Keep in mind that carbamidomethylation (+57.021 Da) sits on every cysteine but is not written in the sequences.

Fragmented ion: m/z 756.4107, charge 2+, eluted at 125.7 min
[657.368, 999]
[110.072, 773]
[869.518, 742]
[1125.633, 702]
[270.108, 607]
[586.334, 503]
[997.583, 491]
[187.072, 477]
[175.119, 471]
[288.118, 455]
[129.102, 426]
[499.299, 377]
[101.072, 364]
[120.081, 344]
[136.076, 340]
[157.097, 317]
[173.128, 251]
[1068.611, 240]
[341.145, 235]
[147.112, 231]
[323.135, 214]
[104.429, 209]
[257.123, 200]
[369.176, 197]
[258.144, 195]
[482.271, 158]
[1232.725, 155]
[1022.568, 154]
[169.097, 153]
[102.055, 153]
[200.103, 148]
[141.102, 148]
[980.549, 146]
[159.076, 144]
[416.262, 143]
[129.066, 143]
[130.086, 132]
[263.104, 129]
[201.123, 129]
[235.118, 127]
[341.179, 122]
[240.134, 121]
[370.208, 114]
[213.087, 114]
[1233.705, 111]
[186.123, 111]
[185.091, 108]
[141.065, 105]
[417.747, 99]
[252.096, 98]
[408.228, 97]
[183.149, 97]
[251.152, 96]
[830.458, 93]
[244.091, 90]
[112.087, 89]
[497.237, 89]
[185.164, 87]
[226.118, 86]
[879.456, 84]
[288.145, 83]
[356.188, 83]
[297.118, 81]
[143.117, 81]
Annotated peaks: 101.072 (Imm-Q), 102.055 (Imm-E), 112.087 (Imm-R-NH3), 129.066 (internal GA), 129.102 (internal VG-CO), 157.097 (internal VG), 159.076 (a2), 173.128 (internal TV-CO), 175.119 (y1), 185.091 (internal SP), 187.072 (b2), 200.103 (internal AQ), 201.123 (internal TV), 226.118 (internal PQ), 240.134 (internal TVG-H2O), 257.123 (internal GAQ), 258.144 (internal TVG), 270.108 (b3-H2O), 288.118 (b3), 369.176 (b4-H2O), 370.208 (y7-NH3++), 482.271 (y4-NH3), 497.237 (b6-H2O), 499.299 (y4), 586.334 (y5), 657.368 (y6), 869.518 (y8), 980.549 (y9-NH3), 997.583 (y9), 1068.611 (y10), 1125.633 (y11)
Peptide call: GETVGAQLVASPQVR
Confidence: very high
Molecular formula: C64H110N20O22
Theoretical neutral mass: 1510.8104 Da
Intensity explained: 65%
Bonds covered: 10 of 14
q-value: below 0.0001
Protein: Bifunctional protein PutA (L490_1821, A0ABR4RCS8)
Organism: Bordetella bronchiseptica
Neutral mass: 1510.807 Da
Residues the ladder does not order: G1-E2, L8-V9, P12-V14

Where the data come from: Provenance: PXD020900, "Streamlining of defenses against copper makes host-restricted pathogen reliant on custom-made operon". The biological source of the sample is Bordetella bronchiseptica. French press lysis; ultracentrifugation into soluble and insoluble fractions; short SDS-PAGE stacking, one gel slice per sample, in-gel trypsin digestion; nanoLC C18 500 mm, 170 min gradient; Q Exactive HCD top-15 DDA. Sample details: material: cells; medium: Stainer-Scholte medium. Proteins were cut into peptides with trypsin. Tandem mass spectra were obtained on Q Exactive.